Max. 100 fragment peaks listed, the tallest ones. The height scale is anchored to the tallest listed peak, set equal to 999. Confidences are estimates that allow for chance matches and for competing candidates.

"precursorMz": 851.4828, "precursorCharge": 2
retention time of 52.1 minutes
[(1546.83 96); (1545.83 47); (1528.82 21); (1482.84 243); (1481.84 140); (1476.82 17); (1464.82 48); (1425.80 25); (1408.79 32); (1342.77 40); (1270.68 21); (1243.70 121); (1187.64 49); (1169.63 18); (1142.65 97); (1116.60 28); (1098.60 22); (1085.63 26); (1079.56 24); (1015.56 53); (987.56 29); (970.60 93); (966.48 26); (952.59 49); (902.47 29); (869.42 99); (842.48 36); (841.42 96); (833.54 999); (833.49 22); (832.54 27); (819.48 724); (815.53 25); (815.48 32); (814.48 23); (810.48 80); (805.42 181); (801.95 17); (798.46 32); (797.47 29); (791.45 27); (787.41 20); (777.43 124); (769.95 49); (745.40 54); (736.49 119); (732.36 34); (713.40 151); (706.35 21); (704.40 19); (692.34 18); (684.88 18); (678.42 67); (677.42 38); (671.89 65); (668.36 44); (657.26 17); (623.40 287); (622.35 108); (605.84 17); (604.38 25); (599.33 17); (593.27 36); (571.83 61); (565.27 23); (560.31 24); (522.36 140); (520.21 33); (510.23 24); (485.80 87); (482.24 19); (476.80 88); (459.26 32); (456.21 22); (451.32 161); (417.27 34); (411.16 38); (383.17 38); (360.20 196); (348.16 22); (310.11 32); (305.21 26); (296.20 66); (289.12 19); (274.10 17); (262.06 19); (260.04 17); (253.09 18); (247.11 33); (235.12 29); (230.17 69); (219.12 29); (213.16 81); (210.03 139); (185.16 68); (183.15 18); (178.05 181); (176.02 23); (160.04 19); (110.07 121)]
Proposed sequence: VIM[Oxidation]VTGDHPITAK[TMTpro] [99%]
Calculated monoisotopic mass: 1700.9456 Da
Error: +3.2 ppm
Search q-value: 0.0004
Neutral mass: 1700.951 Da
Residues the ladder does not order: none
Fragment ions:
H immonium	110.07
a2	185.16
b2	213.16
internal M[Oxidation]V-CO	219.12
internal HP	235.12
internal M[Oxidation]V	247.11
internal DH	253.09
internal TGD	274.10
b3-CH4SO	296.20
intact tag	305.21
internal GDH	310.11
internal M[Oxidation]VT	348.16
b3	360.20
internal TGDH	411.16
y1	451.32
b4	459.26
y6-H2O++	476.80
y6++	485.80
y2	522.36
b5	560.31
y8++	571.83
b6-H2O	599.33
y9++	622.35
y3	623.40
b7-CH4SO	668.36
y10++	671.89
y11-CH4SO++	713.40
b7	732.36
y4	736.49
y11++	745.40
y12-CH4SO++	769.95
y12++	801.95
b8-CH4SO	805.42
y5-H2O	815.53
precursor-CH4SO++	819.48
y5	833.54
a8	841.42
precursor-H2O++	842.48
b8	869.42
b9-CH4SO	902.47
y6-H2O	952.59
b9	966.48
y6	970.60
b10-CH4SO	1015.56
b10	1079.56
y7	1085.63
b11-CH4SO	1116.60
y8	1142.65
b12-CH4SO	1187.64
y9	1243.70
y10	1342.77
y11-CH4SO	1425.80

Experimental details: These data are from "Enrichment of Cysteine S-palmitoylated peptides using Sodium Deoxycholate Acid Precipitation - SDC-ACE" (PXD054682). Organisms in this study: Acyrthosiphon pisum and Mus musculus. Sample details: material: tissue membrane protein fraction (pooled TMT mix of six tissues); tmt channels: kidney, heart, brain, liver, brown adipose tissue, white adipose tissue (2 replicates each), tissue mixture; extract: SDC-ACE enriched de-palmitoylated peptides; method: TMTpro labelling, high pH RP fractionation, Orbitrap Exploris 480, HCD; fraction: high pH fraction 05. Enzyme used for proteolysis: trypsin. Precursor fragmentation: HCD.